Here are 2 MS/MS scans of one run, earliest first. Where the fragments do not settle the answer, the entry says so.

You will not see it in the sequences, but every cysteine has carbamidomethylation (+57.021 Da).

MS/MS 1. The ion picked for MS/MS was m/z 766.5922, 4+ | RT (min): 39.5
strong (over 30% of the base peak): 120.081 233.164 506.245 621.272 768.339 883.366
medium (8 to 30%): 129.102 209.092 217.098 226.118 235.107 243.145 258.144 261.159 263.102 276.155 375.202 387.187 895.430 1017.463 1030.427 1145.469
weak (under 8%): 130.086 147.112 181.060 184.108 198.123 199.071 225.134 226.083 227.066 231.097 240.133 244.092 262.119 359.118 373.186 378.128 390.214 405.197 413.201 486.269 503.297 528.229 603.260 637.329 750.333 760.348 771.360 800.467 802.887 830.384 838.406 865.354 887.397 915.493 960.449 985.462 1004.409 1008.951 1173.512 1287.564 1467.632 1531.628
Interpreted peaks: immonium F 120.08 | y1-H2O 129.10 | y1-NH3 130.09 | y1 147.11 | int NE-H2O 226.08 | int TE 231.10 | a2 233.16 | int DF-CO 235.11 | int NK 243.15 | int NE 244.09 | y2-H2O 258.14 | b2 261.16 | int FN 262.12 | int DF 263.10 | y2 276.16 | int NED 359.12 | b3 375.20 | int DFD 378.13 | y3-H2O 387.19 | int FNK 390.21 | y3 405.20 | int PSID 413.20 | b4-NH3 486.27 | b4 503.30 | y4 506.25 | int PSIDD 528.23 | y5-H2O 603.26 | y5 621.27 | b11 2+ 637.33 | y6-H2O 750.33 | y6 768.34 | b7 800.47 | b14 2+ 802.89 | b15 2+ 838.41 | y7-H2O 865.35 | y7 883.37 | b16 2+ 895.43 | b8 915.49 | b18-NH3 2+ 1008.95 | b18 2+ 1017.46 | y8 1030.43 | y9 1145.47
Top candidate: LFNKPSIDDSRPM(+15.99)SANEDFDFDTEEK
Confidence in the match: 0.99
Modifications: oxidation on M13; Formula: C131H195N33O50S; Calculated monoisotopic mass: 3062.3451 Da; Mass error: -1.8 ppm; Precursor neutral mass: 3062.340 Da; Stretches of unproven order: L1-F2, P5-I7, D9-R11, P12-S14

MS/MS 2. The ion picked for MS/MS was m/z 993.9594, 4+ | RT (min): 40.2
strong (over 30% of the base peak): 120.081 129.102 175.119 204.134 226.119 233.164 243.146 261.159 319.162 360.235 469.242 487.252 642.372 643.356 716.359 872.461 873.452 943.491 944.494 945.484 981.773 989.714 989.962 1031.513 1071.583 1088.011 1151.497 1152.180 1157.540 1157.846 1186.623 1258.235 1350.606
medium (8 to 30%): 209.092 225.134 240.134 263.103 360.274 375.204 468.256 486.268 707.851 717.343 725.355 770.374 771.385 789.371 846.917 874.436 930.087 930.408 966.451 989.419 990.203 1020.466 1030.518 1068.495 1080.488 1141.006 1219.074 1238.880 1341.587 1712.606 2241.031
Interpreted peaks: immonium F 120.08 | y1 175.12 | a2 233.16 | b2-H2O 243.15 | b2 261.16 | y3 360.24 | b3 375.20 | int PANGK 468.26 | b4-NH3 486.27 | y6 642.37 | y15 2+ 846.92 | y8 872.46 | y9 943.49 | y26 3+ 981.77 | precursor-NH3 4+ 989.71 | precursor-NH3 4+ 13C 989.96 | b9 1030.52 | y10 1071.58 | b20 2+ 1141.01 | y24-H2O 2+ 1341.59 | y24 2+ 1350.61
Top candidate: LFNKPSIDDSRPMSAN(+0.98)EDFDFDTEEKATEPANGKR
Confidence in the match: 0.80
Runners-up: LFNKPSIDDSRPMSANEDFDFDTEEKATEPAN(+0.98)GKR, 0.05
These differ only in where the modification sits.
Precursor neutral mass: 3971.808 Da

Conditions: Sample: Homo sapiens. The enzyme used for digestion was trypsin. The method of fragmentation was HCD.